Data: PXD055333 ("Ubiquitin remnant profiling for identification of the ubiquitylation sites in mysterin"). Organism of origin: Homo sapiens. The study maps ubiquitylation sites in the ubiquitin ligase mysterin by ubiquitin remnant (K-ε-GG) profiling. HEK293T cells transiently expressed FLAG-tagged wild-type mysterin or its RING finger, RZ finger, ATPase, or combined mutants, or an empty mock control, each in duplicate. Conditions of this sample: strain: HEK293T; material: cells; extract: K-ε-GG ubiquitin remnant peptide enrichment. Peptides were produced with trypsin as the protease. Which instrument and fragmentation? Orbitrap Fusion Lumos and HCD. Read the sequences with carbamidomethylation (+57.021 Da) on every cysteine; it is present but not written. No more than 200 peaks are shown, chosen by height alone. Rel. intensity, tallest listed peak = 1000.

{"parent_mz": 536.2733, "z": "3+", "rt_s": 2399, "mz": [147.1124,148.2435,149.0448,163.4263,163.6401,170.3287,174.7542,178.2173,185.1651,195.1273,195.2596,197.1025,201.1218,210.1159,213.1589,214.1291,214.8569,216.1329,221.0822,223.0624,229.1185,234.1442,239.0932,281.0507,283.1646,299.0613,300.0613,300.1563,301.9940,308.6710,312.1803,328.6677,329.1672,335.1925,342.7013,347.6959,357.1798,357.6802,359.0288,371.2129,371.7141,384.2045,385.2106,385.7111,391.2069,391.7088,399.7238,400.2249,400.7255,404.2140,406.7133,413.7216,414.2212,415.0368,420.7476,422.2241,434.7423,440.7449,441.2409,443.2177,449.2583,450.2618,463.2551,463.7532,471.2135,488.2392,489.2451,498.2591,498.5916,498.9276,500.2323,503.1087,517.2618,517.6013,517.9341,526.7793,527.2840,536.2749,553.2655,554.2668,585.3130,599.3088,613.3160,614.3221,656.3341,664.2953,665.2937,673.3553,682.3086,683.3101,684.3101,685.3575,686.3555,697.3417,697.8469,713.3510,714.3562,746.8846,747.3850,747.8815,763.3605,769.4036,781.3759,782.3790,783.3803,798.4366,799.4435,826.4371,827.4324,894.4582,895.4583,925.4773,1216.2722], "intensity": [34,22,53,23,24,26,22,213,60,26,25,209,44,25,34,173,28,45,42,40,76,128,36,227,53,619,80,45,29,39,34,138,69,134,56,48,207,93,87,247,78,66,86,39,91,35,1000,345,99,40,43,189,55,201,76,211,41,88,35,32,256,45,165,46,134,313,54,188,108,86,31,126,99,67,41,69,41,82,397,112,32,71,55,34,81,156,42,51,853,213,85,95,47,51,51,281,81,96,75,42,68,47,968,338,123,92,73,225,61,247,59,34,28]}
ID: GRPCK(gg)IVEMSTSK (confidence 99%)
Chemical formula: C65H115N21O22S2
Share of listed intensity explained: 53%
Backbone bonds with an ion: 11 of 12
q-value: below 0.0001
Observed mass: 1605.798 Da
Fragment ions: y1 = 147.1124, y2 = 234.1442, y3 = 335.1925, y4 = 422.2241, y5 = 553.2655, y6 = 682.3086, y7 = 781.3759, y8 = 894.4582, y11^2 = 697.3417, y12^3 = 517.2618, b2 = 214.1291, b4 = 471.2135, b5 = 713.3510, b5^2 = 357.1798, b6 = 826.4371, b6^2 = 413.7216, b7^2 = 463.2551, y2-H2O = 216.1329, y4-H2O = 404.2140, y6-H2O = 664.2953, y7-H2O = 763.3605, b2-NH3 = 197.1025, a4 = 443.2177, a5 = 685.3575, a6 = 798.4366, precursor^3 = 536.2749, internal IV-CO = 185.1651, internal VE-CO = 201.1218, internal IV = 213.1589, internal VE = 229.1185, internal PCK(gg) = 500.2323, internal PCK(gg)I = 613.3160, internal RPCK(gg) = 656.3341, b5^2+i = 357.6802, b6^2+i = 414.2212, b7^2+i = 463.7532, y12^3+i = 517.6013, y12^3+2i = 517.9341, y5+i = 554.2668, internal PCK(gg)I+i = 614.3221, y6-H2O+i = 665.2937, y6+i = 683.3101, y6+2i = 684.3101, a5+i = 686.3555, y11^2+i = 697.8469, b5+i = 714.3562, y7+i = 782.3790, y7+2i = 783.3803, a6+i = 799.4435, y8+i = 895.4583